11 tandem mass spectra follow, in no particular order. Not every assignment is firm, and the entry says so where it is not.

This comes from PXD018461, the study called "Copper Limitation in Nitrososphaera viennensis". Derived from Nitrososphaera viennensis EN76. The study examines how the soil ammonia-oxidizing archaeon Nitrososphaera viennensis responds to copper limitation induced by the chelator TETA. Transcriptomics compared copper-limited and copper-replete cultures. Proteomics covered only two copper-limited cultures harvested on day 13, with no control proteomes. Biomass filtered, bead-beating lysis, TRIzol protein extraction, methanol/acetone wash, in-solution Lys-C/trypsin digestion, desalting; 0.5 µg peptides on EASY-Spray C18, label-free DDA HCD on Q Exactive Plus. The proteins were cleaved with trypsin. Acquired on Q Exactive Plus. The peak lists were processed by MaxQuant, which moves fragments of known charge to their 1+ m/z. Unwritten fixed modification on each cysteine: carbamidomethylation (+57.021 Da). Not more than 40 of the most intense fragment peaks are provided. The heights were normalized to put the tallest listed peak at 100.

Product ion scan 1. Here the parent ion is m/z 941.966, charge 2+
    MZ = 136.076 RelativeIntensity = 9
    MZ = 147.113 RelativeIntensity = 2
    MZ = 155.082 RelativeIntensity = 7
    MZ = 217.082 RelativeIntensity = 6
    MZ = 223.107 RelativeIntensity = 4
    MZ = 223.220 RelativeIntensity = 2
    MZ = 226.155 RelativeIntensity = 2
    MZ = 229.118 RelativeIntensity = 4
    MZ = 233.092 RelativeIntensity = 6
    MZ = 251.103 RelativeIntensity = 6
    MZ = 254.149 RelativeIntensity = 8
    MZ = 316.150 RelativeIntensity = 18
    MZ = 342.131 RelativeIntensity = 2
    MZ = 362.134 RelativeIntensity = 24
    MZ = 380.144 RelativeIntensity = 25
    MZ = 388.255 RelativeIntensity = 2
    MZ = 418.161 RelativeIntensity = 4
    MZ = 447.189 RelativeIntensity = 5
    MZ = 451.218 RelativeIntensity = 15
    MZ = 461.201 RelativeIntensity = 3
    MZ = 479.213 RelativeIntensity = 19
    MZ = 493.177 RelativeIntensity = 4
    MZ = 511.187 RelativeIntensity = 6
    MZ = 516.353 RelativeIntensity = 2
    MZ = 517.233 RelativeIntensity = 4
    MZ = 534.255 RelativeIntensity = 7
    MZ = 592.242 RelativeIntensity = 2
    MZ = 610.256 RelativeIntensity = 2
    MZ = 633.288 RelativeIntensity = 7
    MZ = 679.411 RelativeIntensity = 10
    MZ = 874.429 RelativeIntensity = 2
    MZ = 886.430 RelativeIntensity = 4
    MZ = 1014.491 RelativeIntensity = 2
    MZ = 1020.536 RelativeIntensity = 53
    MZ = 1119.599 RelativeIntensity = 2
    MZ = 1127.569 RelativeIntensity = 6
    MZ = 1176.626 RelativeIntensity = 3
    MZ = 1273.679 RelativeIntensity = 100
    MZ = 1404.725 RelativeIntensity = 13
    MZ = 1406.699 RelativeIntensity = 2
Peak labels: y(11) = 1273.679, y(8) = 1020.536, b(3) = 380.144, b(3)-18 = 362.134, b(4) = 479.213, int SEV = 316.150, a(4) = 451.218, y(12) = 1404.725, y(5) = 679.411, imm(Y) = 136.076, int PGV = 254.149, int PEDYK = 633.288, int PG = 155.082, b(2) = 251.103, int SE = 217.082, b(2)-18 = 233.092, int SEVM = 447.189, a(2) = 223.107, int EV = 229.118, b(4)-18 = 461.201, y(10) = 1176.626, b(5)-18 = 592.242, y(9) = 1119.599, y(4) = 516.353, y(1) = 147.113, b(5) = 610.256, int PED = 342.131, y(3) = 388.255
Candidate: YSEVMPGVPEDYKQLK, almost certain, 99%
Bonds covered: 11 of 15 | Source protein: Putative Mg-chelatase subunit (NVIE_008220, A0A060HIB4)

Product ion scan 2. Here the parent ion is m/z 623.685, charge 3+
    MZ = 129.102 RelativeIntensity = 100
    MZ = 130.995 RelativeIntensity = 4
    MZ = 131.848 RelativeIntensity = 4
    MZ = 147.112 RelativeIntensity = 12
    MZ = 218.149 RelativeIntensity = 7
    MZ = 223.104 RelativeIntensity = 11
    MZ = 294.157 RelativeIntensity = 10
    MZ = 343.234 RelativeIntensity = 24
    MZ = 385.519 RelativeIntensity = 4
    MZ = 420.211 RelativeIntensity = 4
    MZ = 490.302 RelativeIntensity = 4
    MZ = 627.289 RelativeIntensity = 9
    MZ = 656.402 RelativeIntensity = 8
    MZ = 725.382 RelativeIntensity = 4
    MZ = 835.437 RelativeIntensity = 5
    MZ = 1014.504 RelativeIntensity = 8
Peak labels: y(1)-18 = 129.102, y(3) = 343.234, y(1) = 147.112, b(8)(2+) = 420.211, b(7) = 725.382, y(4) = 490.302
Candidate: KASIGMHNLDAIKFPVK, highly likely, 90%
Bonds covered: 5 of 16 | Source protein: phenylalanine--tRNA ligase (pheT, A0A060HFR5)

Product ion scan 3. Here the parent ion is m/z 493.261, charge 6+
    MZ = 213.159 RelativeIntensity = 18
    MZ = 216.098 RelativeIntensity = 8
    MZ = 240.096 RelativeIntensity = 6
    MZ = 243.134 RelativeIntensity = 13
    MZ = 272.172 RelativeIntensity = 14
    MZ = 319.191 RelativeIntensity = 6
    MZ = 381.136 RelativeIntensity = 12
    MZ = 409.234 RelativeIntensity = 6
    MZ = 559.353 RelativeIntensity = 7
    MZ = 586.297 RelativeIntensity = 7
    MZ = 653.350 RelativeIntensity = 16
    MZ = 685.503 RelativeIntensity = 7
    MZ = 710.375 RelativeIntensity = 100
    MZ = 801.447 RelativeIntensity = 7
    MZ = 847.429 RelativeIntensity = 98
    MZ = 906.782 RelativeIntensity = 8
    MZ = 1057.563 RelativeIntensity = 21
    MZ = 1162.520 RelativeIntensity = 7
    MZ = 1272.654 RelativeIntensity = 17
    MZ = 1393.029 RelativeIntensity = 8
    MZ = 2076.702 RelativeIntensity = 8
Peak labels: y(6) = 710.375, y(7) = 847.429, y(9) = 1057.563, b(2) = 213.159, y(11) = 1272.654, y(5) = 653.350, y(2) = 272.172, int IE = 243.134, int TN = 216.098, y(3) = 409.234
Candidate: VIEQYKEHLEINSVTNPIHGPFHPR, highly likely, 90%
Bonds covered: 8 of 24 | Source protein: Large ribosomal subunit protein uL13 (rpl13p, A0A060HEZ5)

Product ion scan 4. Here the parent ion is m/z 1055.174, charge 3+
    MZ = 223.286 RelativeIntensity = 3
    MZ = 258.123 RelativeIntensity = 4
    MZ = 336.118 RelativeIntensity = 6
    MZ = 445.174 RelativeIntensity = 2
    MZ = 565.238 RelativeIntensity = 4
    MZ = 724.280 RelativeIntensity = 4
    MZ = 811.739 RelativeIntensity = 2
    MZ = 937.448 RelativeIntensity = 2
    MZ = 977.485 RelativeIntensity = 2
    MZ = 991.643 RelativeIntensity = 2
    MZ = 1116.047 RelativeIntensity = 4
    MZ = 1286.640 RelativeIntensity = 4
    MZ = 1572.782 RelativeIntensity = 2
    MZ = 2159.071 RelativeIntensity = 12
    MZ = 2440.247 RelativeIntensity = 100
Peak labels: y(23) = 2440.247, y(20) = 2159.071, b(3) = 336.118, int AW = 258.123, b(6) = 724.280, y(14) = 1572.782
Candidate: YGDAWMPIAGFGPLDQIEQAMNGLREGAR, about even, 60%

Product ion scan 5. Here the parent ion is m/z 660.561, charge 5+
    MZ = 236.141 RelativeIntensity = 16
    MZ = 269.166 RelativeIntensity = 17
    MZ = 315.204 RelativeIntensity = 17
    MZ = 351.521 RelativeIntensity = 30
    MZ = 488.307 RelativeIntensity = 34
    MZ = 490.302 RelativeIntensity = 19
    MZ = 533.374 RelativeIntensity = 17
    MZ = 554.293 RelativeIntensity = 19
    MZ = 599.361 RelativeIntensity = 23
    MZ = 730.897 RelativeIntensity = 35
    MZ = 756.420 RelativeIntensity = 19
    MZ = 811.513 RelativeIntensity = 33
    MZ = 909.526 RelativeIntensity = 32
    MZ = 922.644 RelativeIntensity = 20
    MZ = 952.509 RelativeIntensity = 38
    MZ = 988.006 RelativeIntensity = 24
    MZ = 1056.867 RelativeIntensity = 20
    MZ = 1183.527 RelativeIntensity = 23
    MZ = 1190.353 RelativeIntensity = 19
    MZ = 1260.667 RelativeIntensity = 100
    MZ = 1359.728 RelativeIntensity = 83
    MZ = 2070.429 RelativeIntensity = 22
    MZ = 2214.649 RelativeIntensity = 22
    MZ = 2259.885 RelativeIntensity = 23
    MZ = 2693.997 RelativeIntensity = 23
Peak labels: y(11) = 1260.667, y(12) = 1359.728, y(13)(2+) = 730.897, y(7) = 811.513, y(8)-17 = 909.526, y(19)(2+) = 988.006, y(5) = 599.361, b(5) = 554.293, y(3) = 315.204
Candidate: TTTIHMLATLLKPTSGTATVNGYDIVRQPAK, highly likely, 90%
Bonds covered: 8 of 30 | Source protein: ABC efflux transporter, ATP-binding protein, Drug Exporter-1 (DrugE1) Family (NVIE_025090, A0A060HMQ6)

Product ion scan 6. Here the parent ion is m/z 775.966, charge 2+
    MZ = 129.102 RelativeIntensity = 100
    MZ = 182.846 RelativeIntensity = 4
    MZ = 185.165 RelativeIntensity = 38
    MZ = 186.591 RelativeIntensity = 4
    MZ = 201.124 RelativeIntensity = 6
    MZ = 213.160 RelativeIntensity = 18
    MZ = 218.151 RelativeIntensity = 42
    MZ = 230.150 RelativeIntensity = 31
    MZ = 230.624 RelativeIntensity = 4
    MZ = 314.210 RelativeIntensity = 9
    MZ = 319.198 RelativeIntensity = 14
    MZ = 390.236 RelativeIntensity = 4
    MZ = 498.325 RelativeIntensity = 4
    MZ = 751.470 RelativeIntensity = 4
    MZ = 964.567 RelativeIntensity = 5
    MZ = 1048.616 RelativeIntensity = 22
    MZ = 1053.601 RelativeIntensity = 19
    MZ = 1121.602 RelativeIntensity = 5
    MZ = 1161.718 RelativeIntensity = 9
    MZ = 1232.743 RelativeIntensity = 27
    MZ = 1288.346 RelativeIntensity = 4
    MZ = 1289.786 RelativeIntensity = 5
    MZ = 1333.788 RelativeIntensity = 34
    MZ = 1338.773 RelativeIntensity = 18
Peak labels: y(2) = 218.151, a(2) = 185.165, b(13) = 1333.788, int TK = 230.150, b(12) = 1232.743, b(10) = 1048.616, y(10) = 1053.601, y(13) = 1338.773, b(2) = 213.160, y(3) = 319.198, b(3) = 314.210, y(2)-17 = 201.124, b(5) = 498.325, y(4) = 390.236
Candidate: VITLAPRPAEIATKA, almost certain, 99%
Bonds covered: 7 of 14 | Source protein: tRNA (guanine(46)-N(7))-methyltransferase (NVIE_015460, A0A060HKM2)

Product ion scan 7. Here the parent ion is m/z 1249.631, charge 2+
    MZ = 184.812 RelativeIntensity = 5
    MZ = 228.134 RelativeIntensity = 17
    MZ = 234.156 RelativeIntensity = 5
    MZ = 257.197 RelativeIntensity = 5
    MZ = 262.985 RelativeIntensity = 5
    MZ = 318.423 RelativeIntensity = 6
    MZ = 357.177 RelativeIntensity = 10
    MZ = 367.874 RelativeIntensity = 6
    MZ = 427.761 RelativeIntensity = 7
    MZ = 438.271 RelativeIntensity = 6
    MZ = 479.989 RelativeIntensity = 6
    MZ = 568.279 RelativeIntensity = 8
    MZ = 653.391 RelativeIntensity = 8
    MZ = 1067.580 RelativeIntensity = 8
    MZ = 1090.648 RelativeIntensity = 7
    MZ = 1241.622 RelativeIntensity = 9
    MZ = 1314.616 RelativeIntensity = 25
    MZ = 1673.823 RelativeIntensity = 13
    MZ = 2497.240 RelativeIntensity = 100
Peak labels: b(2) = 228.134, y(14) = 1673.823, int LNE = 357.177, y(8) = 1067.580, y(5) = 653.391, y(3) = 438.271, y(2)-18 = 257.197
Candidate: QVLNEIQSGEFADEWVSKYKK, highly likely, 90%
Bonds covered: 5 of 20 | Source protein: Ketol-acid reductoisomerase (NADP(+)) (ilvC, A0A060HPS6)

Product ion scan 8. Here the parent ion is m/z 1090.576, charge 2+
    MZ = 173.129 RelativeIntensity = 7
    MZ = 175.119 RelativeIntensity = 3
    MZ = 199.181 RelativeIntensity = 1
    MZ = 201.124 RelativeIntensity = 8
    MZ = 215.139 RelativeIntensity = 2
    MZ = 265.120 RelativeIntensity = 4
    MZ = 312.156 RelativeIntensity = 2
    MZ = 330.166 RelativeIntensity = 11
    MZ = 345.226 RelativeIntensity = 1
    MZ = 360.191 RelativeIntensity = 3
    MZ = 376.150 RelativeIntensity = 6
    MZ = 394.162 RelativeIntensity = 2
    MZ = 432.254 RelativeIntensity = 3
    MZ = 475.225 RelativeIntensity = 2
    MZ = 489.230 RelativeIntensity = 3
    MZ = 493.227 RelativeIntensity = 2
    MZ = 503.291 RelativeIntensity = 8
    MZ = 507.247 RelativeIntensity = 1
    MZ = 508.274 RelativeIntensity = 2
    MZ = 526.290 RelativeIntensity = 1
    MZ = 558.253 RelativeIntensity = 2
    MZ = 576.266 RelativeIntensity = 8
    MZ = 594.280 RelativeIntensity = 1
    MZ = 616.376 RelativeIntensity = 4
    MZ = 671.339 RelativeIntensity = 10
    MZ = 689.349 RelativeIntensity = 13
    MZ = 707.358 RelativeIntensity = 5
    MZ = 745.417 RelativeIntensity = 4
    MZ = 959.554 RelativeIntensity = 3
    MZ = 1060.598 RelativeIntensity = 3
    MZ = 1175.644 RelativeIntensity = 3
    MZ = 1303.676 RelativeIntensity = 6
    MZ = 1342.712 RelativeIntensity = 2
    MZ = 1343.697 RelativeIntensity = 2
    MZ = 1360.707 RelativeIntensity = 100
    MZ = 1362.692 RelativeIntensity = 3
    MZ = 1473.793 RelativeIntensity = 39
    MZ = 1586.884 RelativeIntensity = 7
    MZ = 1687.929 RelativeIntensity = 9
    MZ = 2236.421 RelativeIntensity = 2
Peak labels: y(13) = 1360.707, y(14) = 1473.793, b(6)-18 = 689.349, b(3) = 330.166, y(16) = 1687.929, y(5) = 503.291, b(5)-18 = 576.266, b(2) = 201.124, y(15) = 1586.884, a(2) = 173.129, y(12) = 1303.676, int EYT-18 = 376.150, b(6) = 707.358, y(7) = 745.417, y(6) = 616.376, int YT = 265.120, y(10) = 1060.598, y(1) = 175.119, y(9) = 959.554, y(4) = 432.254, int EYT = 394.162, y(13)-17 = 1343.697, y(13)-18 = 1342.712, int TL = 215.139, b(4)-18 = 475.225, b(3)-18 = 312.156, b(4) = 493.227, b(5) = 594.280, y(3) = 345.226, int EYTL = 507.247
Candidate: TVEYTLIGENTTLEIASGIR, almost certain, 99%
Bonds covered: 15 of 19 | Source protein: Copper-containing nitrite reductase (NVIE_019250, A0A060HHW1)

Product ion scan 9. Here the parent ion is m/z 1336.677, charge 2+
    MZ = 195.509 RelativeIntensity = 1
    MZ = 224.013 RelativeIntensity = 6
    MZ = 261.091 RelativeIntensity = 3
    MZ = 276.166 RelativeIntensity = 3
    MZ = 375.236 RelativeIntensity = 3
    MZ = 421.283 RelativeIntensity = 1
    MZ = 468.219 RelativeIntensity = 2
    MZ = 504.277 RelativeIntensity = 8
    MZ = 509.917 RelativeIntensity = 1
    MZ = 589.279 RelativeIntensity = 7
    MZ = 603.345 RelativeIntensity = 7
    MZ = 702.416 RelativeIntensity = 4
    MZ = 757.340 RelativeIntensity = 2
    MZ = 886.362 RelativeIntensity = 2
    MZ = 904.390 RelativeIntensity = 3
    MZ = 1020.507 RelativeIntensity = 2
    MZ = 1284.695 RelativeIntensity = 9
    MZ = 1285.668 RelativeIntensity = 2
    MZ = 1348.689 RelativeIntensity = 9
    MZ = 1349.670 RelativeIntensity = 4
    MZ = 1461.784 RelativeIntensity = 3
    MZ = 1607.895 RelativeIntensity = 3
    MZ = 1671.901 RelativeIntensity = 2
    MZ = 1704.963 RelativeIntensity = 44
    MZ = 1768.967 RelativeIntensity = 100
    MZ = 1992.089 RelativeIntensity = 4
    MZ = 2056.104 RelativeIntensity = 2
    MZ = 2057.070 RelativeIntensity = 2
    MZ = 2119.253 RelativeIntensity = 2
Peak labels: y(16) = 1768.967, y(16)-64 = 1704.963, y(12)-64 = 1284.695, y(12) = 1348.689, y(4) = 504.277, y(5) = 603.345, y(19)-64 = 1992.089, y(6) = 702.416, y(3) = 375.236, y(13) = 1461.784, b(2) = 261.091, b(8) = 904.390, y(2) = 276.166, y(15) = 1671.901, b(7)-18 = 757.340, y(19) = 2056.104, int PPLL = 421.283
Candidate: MELGWGTEPPLLGQM(+15.99)NTVVVEVTR, highly likely, 90%
Bonds covered: 11 of 23 | Source protein: Uncharacterized protein (NVIE_014340, A0A060HK50)

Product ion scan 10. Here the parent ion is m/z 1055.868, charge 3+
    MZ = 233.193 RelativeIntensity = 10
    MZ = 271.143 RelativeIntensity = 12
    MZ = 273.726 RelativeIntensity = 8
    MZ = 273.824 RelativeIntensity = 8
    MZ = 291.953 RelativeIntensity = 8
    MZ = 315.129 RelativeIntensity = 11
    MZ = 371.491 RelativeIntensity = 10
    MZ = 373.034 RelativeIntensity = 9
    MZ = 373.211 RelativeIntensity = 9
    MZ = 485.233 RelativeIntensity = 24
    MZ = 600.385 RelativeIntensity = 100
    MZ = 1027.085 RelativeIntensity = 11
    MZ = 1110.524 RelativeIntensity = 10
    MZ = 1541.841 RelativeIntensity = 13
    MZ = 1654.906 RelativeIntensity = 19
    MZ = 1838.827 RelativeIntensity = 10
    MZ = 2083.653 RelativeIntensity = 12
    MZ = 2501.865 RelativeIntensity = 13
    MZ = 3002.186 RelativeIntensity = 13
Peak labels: y(5) = 600.385, b(5) = 485.233, y(15) = 1654.906, y(14) = 1541.841, b(3) = 315.129
Candidate: NAEGLLSGQSEFFMLNGDILSNLDPSKLR, about even, 60%

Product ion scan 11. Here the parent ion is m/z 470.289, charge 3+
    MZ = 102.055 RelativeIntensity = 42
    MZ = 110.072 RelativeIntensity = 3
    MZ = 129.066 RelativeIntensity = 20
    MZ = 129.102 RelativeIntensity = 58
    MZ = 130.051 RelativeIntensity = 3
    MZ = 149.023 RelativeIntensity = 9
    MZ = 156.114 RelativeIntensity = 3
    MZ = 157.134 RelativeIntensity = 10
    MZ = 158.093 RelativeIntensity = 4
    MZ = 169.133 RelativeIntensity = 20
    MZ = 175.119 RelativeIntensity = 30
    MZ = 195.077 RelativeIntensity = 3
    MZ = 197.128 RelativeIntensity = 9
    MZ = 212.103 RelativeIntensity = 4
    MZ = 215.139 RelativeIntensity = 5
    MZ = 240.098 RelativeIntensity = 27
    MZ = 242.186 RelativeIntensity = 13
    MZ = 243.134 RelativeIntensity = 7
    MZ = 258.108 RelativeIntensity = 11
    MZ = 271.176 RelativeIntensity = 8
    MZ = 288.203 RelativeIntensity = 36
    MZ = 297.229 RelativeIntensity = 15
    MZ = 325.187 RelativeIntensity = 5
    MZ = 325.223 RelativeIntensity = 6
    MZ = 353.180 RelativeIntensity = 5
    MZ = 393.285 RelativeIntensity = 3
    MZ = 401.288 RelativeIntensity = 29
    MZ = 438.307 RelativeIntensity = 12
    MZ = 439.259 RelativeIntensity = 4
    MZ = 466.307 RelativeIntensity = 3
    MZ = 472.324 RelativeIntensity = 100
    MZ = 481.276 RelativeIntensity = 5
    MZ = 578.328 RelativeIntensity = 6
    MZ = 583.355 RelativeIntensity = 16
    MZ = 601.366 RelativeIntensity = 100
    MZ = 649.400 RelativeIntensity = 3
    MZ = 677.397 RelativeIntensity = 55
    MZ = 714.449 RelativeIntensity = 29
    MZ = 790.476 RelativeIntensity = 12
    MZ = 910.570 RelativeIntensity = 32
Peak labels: y(5) = 601.366, y(4) = 472.324, b(6)-18 = 677.397, a(1) = 102.055, y(2) = 288.203, y(8) = 910.570, y(1) = 175.119, y(3) = 401.288, y(6) = 714.449, b(2)-18 = 240.098, int PV-28 = 169.133, y(5)-18 = 583.355, int IK = 242.186, int IKPV = 438.307, b(7)-18 = 790.476, b(2) = 258.108, int PV = 197.128, y(2)-17 = 271.176, int LE = 243.134, int KPV = 325.223, b(5)-18 = 578.328, b(3)-18 = 353.180, b(4)-18 = 481.276, int LE-28 = 215.139, y(1)-17 = 158.093
Candidate: EQIKPVLEAILR, almost certain, 99%
Bonds covered: 8 of 11 | Source protein: Uncharacterized protein (NVIE_010520, A0A060HF58)